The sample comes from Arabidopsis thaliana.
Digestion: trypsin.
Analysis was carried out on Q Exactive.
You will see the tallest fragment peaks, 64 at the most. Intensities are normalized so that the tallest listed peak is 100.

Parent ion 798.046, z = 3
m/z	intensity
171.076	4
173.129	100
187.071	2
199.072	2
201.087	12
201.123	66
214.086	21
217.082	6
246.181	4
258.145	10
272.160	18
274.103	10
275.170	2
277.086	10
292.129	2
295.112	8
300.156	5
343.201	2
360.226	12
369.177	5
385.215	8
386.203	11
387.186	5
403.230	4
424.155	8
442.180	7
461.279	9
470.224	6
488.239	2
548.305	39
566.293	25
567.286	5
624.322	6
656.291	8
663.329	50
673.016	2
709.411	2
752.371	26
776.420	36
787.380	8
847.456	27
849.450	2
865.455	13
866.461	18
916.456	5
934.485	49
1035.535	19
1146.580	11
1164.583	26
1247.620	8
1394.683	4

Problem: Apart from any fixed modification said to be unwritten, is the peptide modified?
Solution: Yes. Mods: oxidation on M11.

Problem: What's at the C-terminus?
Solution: Residue: lysine (K).

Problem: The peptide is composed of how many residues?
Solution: Peptide length = 22 residues.

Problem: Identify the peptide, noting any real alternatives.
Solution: SLAESEGLFFM(ox)ETSALDSTNVK (very strong, 99%)

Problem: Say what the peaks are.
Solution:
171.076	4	?
173.129	100	a2
187.071	2	int EG
199.072	2	int ES-H2O
201.087	12	int AE
201.123	66	b2
214.086	21	?
217.082	6	int ES
246.181	4	y2
258.145	10	?
272.160	18	b3
274.103	10	int SEG
275.170	2	?
277.086	10	int M(ox)E
292.129	2	?
295.112	8	int FM(ox)
300.156	5	int EGL
343.201	2	y3-NH3
360.226	12	y3
369.177	5	?
385.215	8	?
386.203	11	?
387.186	5	int SEGL
403.230	4	?
424.155	8	int FM(ox)E
442.180	7	int FFM(ox)
461.279	9	y4
470.224	6	b5-H2O
488.239	2	b5
548.305	39	y5
566.293	25	?
567.286	5	?
624.322	6	?
656.291	8	b7-H2O
663.329	50	y6
673.016	2	?
709.411	2	?
752.371	26	?
776.420	36	y7
787.380	8	b8
847.456	27	y8
849.450	2	?
865.455	13	?
866.461	18	?
916.456	5	b9-H2O
934.485	49	y9
1035.535	19	y10
1146.580	11	y11-H2O
1164.583	26	y11
1247.620	8	y12-CH4SO
1394.683	4	y13-CH4SO

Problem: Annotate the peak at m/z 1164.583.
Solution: Assignment for m/z 1164.583: y11, i.e. the last 11 residues (ETSALDSTNVK), charge 1+.

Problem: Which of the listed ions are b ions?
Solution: b2, b3, b5 and b8.

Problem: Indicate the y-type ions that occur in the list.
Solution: y2, y3, y4, y5, y6, y7, y8, y9, y10 and y11.